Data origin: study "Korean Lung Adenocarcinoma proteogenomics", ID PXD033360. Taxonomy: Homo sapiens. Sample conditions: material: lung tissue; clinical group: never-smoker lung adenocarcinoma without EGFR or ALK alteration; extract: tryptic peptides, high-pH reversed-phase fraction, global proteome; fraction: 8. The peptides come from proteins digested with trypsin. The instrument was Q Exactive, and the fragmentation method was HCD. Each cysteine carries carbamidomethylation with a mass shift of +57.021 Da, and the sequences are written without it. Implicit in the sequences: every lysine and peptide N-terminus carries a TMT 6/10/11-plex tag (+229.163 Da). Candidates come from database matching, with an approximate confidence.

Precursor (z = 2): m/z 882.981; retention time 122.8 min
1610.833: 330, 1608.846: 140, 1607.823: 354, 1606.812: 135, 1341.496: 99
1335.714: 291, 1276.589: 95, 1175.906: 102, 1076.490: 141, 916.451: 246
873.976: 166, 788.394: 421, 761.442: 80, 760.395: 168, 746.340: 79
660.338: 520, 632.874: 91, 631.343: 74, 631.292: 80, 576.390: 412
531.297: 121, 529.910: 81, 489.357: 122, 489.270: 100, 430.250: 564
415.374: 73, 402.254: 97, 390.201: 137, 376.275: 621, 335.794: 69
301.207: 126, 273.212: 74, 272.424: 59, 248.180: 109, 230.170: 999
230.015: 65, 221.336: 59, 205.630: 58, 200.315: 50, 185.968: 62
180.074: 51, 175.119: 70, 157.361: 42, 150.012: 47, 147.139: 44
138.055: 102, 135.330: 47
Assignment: AETEQQCLSLK
Certainty: 0.99
PTMs: only the fixed ones
Share of listed intensity explained: 62%
Backbone bonds with an ion: 10 of 10
From protein: GRIP and coiled-coil domain-containing protein 2 (GCC2, Q8IWJ2)
Taxon: Homo sapiens
Order taken from the database: none
Matched peaks: [(376.275, "y1"), (489.357, "y2"), (576.390, "y3"), (1335.714, "y9"), (301.207, "b1"), (430.250, "b2"), (531.297, "b3"), (660.338, "b4"), (788.394, "b5"), (916.451, "b6"), (1076.490, "b7"), (1276.589, "b9"), (273.212, "a1"), (402.254, "a2"), (873.976, "precursor-18^2"), (230.170, "intact tag")]